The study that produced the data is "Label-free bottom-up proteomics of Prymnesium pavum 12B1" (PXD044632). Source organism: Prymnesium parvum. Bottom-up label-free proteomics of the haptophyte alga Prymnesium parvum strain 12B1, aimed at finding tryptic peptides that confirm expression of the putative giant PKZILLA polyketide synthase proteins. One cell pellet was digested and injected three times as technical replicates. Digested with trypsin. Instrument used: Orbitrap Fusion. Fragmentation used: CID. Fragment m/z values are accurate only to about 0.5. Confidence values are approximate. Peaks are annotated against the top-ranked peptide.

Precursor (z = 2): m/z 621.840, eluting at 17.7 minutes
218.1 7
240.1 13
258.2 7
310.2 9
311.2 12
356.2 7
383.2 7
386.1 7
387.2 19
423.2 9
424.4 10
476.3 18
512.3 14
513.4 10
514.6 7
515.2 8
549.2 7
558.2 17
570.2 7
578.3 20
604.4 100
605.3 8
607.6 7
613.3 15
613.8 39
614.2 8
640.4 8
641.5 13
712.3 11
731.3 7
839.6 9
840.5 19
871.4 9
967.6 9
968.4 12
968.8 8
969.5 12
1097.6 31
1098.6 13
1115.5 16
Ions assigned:
ion	m/z
y_6	731.3
b_3 +RLI	383.2
b_4 +E	512.3
b_5 +Q	640.4
b_6^2+ +A	356.2
b_7 +Q	839.6
b_8 +Q	967.6
y_2-H2O	258.2
y_3-H2O	386.1
y_3-NH3	387.2
y_4-NH3	515.2
parent-NH3^2+	613.8
Call: RLIEQAQQEK
Estimated confidence: confident
Other possibilities: -
Chemical formula: C52H91N17O18 | Monoisotopic mass: 1241.6728 Da | Matched intensity: 25% | Bonds covered: 6 of 9 | Protein's organism: Prymnesium parvum | Stretches of unproven order: R1-I3, E9-K10